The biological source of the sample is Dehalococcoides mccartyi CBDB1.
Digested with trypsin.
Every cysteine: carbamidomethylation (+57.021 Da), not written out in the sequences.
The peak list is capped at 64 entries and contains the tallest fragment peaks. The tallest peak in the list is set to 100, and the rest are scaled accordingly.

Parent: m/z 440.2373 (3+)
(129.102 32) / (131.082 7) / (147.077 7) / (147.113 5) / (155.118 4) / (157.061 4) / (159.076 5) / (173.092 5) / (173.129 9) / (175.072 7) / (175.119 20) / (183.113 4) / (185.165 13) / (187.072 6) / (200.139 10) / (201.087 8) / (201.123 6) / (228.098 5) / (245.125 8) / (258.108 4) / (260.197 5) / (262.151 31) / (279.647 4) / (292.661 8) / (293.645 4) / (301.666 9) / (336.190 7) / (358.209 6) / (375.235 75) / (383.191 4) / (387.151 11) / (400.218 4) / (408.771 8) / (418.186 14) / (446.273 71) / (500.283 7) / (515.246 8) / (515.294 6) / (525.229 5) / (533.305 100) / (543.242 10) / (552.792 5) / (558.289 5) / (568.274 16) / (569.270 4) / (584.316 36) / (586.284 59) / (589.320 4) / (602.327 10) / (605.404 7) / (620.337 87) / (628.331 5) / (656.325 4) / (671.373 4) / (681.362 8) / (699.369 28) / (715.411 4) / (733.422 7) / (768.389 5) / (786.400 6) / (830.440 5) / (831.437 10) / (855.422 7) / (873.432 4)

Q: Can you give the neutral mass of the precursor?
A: Applying (m/z − 1.00728) × 3 yields 1317.690 Da.

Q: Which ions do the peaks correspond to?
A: 175.119 -> y1 +R, 262.151 -> y2 +S, 375.235 -> y3 +L, 446.273 -> y4 +A, 533.305 -> y5 +S, 620.337 -> y6 +S, 733.422 -> y7 +L, 200.139 -> b2 +AK, 400.218 -> b4 +AE, 586.284 -> b6 +GE, 293.645 -> b6++, 699.369 -> b7 +L, 786.400 -> b8 +S, 873.432 -> b9 +S, 245.125 -> y2-NH3, 358.209 -> y3-NH3, 515.294 -> y5-H2O, 602.327 -> y6-H2O, 301.666 -> y6-H2O++, 715.411 -> y7-H2O, 183.113 -> b2-NH3, 383.191 -> b4-NH3, 568.274 -> b6-H2O, 681.362 -> b7-H2O, 768.389 -> b8-H2O, 855.422 -> b9-H2O, 558.289 -> a6, 671.373 -> a7, 131.082 -> int SA-CO, 147.077 -> int SS-CO, 157.061 -> int SS-H2O, 159.076 -> int SA, 173.092 -> int AE-CO, 173.129 -> int LS-CO, 175.072 -> int SS, 187.072 -> int EG, 201.087 -> int AE, 201.123 -> int LS, 258.108 -> int AEG, 387.151 -> int AEGE

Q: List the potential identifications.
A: AKAEGELSSALSR
Match probability: 98%
Other contenders: none found

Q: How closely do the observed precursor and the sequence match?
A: Error in ppm: +0.9 (calculated m/z 440.2369).

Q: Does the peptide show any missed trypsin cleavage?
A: After K2; 1 in total.

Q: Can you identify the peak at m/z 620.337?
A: Peak at m/z 620.337, assigned y6: the last 6 residues (SSALSR), charge 1+.